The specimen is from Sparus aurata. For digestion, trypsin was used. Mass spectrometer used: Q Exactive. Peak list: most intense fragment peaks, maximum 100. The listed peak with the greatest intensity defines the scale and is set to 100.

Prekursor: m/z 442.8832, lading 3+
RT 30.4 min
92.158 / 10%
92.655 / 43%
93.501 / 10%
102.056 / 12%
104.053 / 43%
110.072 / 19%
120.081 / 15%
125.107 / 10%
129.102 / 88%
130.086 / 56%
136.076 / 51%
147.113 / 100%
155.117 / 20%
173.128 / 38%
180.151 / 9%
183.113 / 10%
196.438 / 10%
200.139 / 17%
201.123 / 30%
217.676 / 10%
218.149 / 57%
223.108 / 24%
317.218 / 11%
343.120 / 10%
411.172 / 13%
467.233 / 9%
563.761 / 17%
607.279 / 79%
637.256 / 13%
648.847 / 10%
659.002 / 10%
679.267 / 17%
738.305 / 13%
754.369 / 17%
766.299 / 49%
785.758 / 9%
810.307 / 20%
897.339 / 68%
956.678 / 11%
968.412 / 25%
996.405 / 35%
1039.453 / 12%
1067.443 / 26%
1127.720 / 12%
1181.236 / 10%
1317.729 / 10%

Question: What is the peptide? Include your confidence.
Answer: LSYDRDEMVAK
Chance of being right: 0.99

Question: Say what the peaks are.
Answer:
147.113,y1
218.149,y2
317.218,y3
563.761,y9^2
607.279,y10^2
201.123,b2
129.102,y1-18
130.086,y1-17
200.139,y2-18
183.113,b2-18
173.128,a2
102.056,imm E
104.053,imm M
136.076,imm Y

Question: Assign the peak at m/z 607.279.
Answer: m/z 607.279 is due to y10^2, that is, the last 10 residues (SYDRDEMVAK), charge 2+.